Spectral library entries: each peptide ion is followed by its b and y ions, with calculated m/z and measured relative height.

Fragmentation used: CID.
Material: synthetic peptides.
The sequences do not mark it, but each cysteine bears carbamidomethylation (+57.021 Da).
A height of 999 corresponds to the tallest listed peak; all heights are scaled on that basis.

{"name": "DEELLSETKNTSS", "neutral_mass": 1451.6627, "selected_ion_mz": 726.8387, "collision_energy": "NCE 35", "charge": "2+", "Mz": [245.077, 294.130, 319.161, 374.119, 408.173, 427.199, 487.203, 523.256, 536.267, 540.283, 580.278, 600.288, 604.804, 630.801, 637.315, 669.325, 674.317, 687.320, 766.358, 816.362, 853.390, 917.410, 966.474, 1045.505, 1079.558, 1159.548, 1208.600, 1260.595, 1337.643, 1347.627], "intensity": [77, 33, 4, 191, 57, 18, 312, 13, 266, 17, 85, 559, 91, 712, 390, 460, 999, 267, 226, 155, 837, 265, 283, 210, 75, 208, 22, 600, 1, 14], "ann": ["b2", "y3", "y6^2", "b3", "y4", "y8^2", "b4", "b9^2", "y5", "y10^2", "b10^2", "b5", "y11^2", "b11^2", "y6", "y12^2", "b12^2", "b6", "y7", "b7", "y8", "b8", "y9", "b9", "y10", "b10", "y11", "b11", "y12", "b12"]}

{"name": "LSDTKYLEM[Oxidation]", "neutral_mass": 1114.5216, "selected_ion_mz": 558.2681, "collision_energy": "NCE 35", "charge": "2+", "Mz": [166.053, 201.123, 295.096, 316.150, 350.173, 400.697, 408.180, 411.224, 417.198, 458.210, 475.745, 501.726, 545.293, 571.243, 699.338, 708.356, 800.386, 821.440, 915.413, 950.483, 1002.445], "intensity": [108, 219, 238, 69, 1, 1, 83, 45, 170, 49, 47, 53, 142, 194, 263, 114, 292, 548, 999, 614, 271], "ann": ["y1", "b2", "y2", "b3", "y5^2", "y6^2", "y3", "b7^2", "b4", "y7^2", "b8^2", "y8^2", "b5", "y4", "y5", "b6", "y6", "b7", "y7", "b8", "y8"]}

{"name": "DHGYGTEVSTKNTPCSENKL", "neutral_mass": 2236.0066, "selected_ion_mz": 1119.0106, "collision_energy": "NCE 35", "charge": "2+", "Mz": [374.240, 473.178, 503.282, 524.223, 530.199, 588.270, 590.314, 631.247, 645.291, 689.835, 739.369, 744.342, 750.345, 760.290, 803.891, 824.357, 847.398, 854.415, 859.358, 867.873, 882.925, 932.394, 946.390, 948.445, 964.457, 989.416, 992.968, 1047.438, 1053.463, 1061.497, 1062.488, 1175.533, 1190.583, 1289.576, 1291.631, 1378.663, 1390.623, 1477.732, 1487.676, 1606.774, 1647.707, 1707.822, 1734.739, 1764.843, 1863.781, 1927.907, 1977.824, 1984.928], "intensity": [12, 17, 3, 1, 8, 10, 21, 15, 6, 5, 5, 12, 7, 54, 3, 9, 183, 2, 106, 2, 15, 20, 29, 51, 56, 34, 321, 20, 194, 999, 146, 36, 44, 14, 49, 140, 89, 89, 4, 25, 8, 15, 6, 40, 25, 11, 4, 11], "ann": ["y3", "b4", "y4", "b10^2", "b5", "b11^2", "y5", "b6", "b12^2", "y12^2", "y13^2", "b14^2", "y6", "b7", "y14^2", "b15^2", "y7", "y15^2", "b8", "b16^2", "y16^2", "b17^2", "b9", "y8", "y17^2", "b18^2", "y18^2", "b10", "b19^2", "y19^2", "y9", "b11", "y10", "b12", "y11", "y12", "b13", "y13", "b14", "y14", "b15", "y15", "b16", "y16", "b17", "y17", "b18", "y18"]}